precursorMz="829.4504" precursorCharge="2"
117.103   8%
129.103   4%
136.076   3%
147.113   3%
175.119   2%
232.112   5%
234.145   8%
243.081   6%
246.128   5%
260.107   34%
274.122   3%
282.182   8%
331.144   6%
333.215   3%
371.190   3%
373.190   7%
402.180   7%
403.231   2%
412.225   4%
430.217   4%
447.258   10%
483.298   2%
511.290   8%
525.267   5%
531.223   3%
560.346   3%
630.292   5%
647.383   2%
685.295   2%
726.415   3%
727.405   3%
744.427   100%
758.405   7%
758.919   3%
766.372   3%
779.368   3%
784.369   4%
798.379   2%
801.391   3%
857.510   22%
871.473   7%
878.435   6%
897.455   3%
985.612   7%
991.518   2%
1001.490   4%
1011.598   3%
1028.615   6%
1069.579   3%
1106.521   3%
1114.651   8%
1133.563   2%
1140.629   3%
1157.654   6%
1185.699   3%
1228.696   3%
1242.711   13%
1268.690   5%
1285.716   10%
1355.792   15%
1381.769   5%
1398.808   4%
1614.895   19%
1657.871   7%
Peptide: VC[Carbamidomethyl]LGAEK[Carbamyl]IPSINVSK - 90%
Mods: carbamidomethylation on C2 and carbamylation on K7 | Calculated mass: 1656.8869 Da | Matched intensity: 64% | Cleavages seen: 13 of 14 | Measured neutral mass: 1656.886 Da | Order not shown by the fragments: V1-C2
Ion assignments:
y1-H2O	129.10
y1	147.11
a2	232.11
y2	234.15
internal C[Carbamidomethyl]L-CO	246.13
b2	260.11
internal C[Carbamidomethyl]L	274.12
internal C[Carbamidomethyl]LG	331.14
y3	333.22
b3	373.19
internal C[Carbamidomethyl]LGA	402.18
b4	430.22
y4	447.26
internal EK[Carbamyl]IP	511.29
y5	560.35
b6	630.29
y6	647.38
y7-H2O	726.42
y7-NH3	727.41
y7	744.43
b7-NH3	784.37
b7	801.39
y8	857.51
b8-NH3	897.46
y9-NH3	1011.60
y9	1028.62
y10-NH3	1140.63
y10	1157.65
y11	1228.70
y12-NH3	1268.69
y12	1285.72
y13-NH3	1381.77
y13	1398.81

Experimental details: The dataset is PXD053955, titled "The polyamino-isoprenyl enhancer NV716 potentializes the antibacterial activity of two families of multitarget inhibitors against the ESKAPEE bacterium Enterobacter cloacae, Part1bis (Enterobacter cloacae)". This one is from Enterobacter cloacae. Sample details: strain: ATCC 23355; material: cell lysate; extract: streptavidin enrichment of click-labelled proteins. The peptides come from proteins digested with trypsin. The data come from Q Exactive Plus. These are deconvoluted peaks, so an ion of higher charge, the precursor included, can appear at its 1+ m/z.